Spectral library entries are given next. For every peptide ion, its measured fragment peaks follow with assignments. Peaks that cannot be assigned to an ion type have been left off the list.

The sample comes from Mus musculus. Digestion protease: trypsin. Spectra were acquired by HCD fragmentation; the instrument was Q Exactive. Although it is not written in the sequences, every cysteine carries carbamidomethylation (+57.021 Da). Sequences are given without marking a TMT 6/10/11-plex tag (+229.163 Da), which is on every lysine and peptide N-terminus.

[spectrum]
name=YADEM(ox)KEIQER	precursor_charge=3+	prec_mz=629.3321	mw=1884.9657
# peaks
101.072[41] (Q immonium)
102.056[101] (E immonium)
112.087[71] (R-NH3 immonium)
136.076[86] (Y immonium)
158.093[197] (y1-NH3)
175.119[629] (y1)
230.171[999] (intact tag)
365.239[110] (a1)
393.234[149] (b1)
464.272[103] (b2)
516.306[28] (y6++)
545.306[174] (y4)
551.299[29] (a3)
579.297[458] (b3)
607.997[638] (prec-CH4SO+++)
608.331[865] (prec-CH4SO+++ isotope)
674.347[42] (y5)
708.340[83] (b4)
Assignment confidence: confident, 99%

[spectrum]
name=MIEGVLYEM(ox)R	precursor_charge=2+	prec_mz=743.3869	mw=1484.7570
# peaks
112.087[84] (R-NH3 immonium)
136.076[282] (Y immonium)
157.109[38] (y1-H2O)
158.093[183] (y1-NH3)
175.119[390] (y1)
230.170[999] (intact tag)
258.156[919] (y2-CH4SO)
270.182[30] (int. GVL)
286.139[12] (int. EGV)
300.155[11] (int. IEG)
304.144[11] (y2-H2O)
305.129[11] (y2-NH3)
322.155[79] (y2)
333.216[285] (a1)
361.211[594] (b1)
387.199[35] (y3-CH4SO)
399.224[31] (int. IEGV)
406.198[23] (int. LYE)
446.301[127] (a2)
474.296[241] (b2)
550.262[58] (y4-CH4SO)
575.342[62] (a3)
603.338[274] (b3)
660.359[339] (b4)
663.344[57] (y5-CH4SO)
711.387[879] (prec-CH4SO++)
711.888[928] (prec-CH4SO++ isotope)
731.433[200] (a5)
759.428[553] (b5)
762.418[29] (y6-CH4SO)
819.437[256] (y7-CH4SO)
844.519[29] (a6)
872.512[463] (b6)
948.479[144] (y8-CH4SO)
1007.579[44] (a7)
1035.577[136] (b7)
1061.562[186] (y9-CH4SO)
1136.627[20] (a8)
1164.620[91] (b8)
Assignment confidence: confident, 99%